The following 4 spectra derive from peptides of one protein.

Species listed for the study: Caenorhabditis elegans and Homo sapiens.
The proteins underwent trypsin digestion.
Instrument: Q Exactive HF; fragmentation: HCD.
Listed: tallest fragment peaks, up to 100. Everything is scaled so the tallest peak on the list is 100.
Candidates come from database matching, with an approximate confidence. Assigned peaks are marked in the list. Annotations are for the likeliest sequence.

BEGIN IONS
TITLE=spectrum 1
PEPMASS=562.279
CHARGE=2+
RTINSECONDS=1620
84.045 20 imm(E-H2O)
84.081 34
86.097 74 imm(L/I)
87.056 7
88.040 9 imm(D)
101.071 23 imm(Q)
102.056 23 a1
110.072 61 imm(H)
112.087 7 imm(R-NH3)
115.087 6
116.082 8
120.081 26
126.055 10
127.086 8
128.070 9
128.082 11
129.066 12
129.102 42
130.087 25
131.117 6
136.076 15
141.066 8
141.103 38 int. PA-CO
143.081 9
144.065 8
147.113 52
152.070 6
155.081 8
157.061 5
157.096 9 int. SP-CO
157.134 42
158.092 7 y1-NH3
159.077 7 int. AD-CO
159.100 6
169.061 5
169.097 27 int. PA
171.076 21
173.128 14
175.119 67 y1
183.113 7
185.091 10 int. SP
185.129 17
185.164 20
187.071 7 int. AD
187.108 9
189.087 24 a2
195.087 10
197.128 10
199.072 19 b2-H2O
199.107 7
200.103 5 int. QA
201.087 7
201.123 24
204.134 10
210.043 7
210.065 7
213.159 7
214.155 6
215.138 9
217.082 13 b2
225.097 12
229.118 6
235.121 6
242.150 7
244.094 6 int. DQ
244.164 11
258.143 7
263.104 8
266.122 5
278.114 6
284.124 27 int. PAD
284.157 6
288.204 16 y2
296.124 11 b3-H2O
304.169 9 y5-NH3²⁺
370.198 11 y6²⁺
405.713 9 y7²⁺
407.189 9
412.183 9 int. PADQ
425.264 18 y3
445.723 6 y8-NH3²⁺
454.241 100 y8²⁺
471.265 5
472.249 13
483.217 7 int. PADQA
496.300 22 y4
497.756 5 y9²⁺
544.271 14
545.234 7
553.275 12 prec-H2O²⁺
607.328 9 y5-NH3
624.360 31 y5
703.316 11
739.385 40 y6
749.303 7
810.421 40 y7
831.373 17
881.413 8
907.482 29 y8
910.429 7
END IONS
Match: ESPADQAHIR, probability 99%

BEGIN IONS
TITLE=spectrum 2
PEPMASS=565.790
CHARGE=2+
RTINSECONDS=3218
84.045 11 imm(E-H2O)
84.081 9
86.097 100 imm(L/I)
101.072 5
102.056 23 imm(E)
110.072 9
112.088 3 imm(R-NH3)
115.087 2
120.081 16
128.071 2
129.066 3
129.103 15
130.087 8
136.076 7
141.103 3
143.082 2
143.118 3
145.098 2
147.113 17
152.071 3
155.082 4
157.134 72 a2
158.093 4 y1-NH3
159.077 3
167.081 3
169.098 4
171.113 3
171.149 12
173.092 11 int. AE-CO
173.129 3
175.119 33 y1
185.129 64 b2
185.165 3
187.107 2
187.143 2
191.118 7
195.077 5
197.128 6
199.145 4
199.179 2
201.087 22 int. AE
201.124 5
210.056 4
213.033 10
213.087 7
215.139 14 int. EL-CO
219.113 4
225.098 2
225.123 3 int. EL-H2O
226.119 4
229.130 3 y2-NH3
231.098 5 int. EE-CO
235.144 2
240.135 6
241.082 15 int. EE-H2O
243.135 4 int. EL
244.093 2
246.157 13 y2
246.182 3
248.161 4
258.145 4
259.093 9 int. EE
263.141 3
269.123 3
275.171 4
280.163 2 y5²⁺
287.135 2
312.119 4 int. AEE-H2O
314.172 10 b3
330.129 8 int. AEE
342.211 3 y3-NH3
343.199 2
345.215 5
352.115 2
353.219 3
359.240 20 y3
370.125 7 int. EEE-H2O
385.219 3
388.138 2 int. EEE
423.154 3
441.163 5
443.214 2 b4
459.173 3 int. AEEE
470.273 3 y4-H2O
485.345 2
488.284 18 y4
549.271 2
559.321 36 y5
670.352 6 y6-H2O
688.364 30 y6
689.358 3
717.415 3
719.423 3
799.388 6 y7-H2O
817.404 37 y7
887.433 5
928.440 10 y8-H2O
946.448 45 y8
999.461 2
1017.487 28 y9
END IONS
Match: LAEEEAELAR, probability 99%

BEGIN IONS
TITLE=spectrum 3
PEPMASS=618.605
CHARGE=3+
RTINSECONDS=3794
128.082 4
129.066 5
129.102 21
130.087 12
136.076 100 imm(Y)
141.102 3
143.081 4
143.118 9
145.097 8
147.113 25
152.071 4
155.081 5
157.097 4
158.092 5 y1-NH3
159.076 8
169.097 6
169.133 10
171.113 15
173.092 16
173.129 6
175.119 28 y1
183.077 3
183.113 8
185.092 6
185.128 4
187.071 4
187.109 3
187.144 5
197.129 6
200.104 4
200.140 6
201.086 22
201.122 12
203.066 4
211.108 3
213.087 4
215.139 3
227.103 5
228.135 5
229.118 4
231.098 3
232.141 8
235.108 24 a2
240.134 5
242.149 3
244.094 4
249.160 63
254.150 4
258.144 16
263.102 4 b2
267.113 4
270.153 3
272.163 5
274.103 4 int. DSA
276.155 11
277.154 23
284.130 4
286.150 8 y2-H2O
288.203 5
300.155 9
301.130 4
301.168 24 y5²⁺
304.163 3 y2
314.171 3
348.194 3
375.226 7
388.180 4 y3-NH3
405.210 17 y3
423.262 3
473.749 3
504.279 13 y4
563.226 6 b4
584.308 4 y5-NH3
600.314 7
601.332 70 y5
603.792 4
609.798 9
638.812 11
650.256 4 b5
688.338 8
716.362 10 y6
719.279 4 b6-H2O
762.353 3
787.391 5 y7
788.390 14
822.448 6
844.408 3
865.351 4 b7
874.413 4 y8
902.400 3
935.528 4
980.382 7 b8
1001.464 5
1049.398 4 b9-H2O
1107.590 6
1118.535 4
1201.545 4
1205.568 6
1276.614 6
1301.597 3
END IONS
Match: DFYHSSQDSADPVTER, probability 99%

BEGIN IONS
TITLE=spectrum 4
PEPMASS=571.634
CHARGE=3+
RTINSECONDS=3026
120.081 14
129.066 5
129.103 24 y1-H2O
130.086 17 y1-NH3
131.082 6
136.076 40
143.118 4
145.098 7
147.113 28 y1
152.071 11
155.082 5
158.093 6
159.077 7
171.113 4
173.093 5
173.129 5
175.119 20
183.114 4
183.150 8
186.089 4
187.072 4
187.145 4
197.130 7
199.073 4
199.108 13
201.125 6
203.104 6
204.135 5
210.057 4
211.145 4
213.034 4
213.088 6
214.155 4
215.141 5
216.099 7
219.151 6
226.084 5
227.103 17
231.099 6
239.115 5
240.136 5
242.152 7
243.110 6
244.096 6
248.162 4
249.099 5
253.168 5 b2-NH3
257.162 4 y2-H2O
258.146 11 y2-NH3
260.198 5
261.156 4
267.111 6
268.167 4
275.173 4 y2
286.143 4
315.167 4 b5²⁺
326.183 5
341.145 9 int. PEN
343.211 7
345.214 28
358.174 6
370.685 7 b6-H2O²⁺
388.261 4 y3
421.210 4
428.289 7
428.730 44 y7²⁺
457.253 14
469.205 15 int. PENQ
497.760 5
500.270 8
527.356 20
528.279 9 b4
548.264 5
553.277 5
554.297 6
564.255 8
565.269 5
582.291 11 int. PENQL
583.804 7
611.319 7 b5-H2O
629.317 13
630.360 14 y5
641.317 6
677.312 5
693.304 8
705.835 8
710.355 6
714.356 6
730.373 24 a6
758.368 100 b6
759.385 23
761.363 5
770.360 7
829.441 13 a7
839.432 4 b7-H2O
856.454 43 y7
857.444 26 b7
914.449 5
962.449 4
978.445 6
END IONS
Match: IREETEVPENQLQK, probability 99%

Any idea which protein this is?
Apical junction molecule ajm-1 (ajm-1, A0A1C3NSL9, Caenorhabditis elegans).